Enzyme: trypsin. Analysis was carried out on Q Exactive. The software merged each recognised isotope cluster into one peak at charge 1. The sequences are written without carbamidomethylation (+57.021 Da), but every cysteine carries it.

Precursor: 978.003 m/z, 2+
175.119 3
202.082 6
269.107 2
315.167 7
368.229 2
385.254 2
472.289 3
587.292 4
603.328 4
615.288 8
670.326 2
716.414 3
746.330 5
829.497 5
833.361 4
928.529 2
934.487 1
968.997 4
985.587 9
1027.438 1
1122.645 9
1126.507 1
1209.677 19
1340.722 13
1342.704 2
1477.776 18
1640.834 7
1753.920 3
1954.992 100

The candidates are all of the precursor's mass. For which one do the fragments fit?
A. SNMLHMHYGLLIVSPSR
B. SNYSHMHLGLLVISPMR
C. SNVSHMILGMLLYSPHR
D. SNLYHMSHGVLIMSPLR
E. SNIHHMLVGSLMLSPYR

D.

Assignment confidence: 99%
Fragment ions:
175.119 y1
202.082 b2
269.107 internal HM
315.167 b3
368.229 y3-NH3
385.254 y3
472.289 y4
587.292 a5
603.328 y5
615.288 b5
716.414 y6
746.330 b6
829.497 y7
833.361 b7
934.487 y16(2+)
968.997 precursor-H2O(2+)
985.587 y9
1027.438 b9
1122.645 y10
1126.507 b10
1209.677 y11
1340.722 y12
1477.776 y13
1640.834 y14
1753.920 y15
1954.992 precursor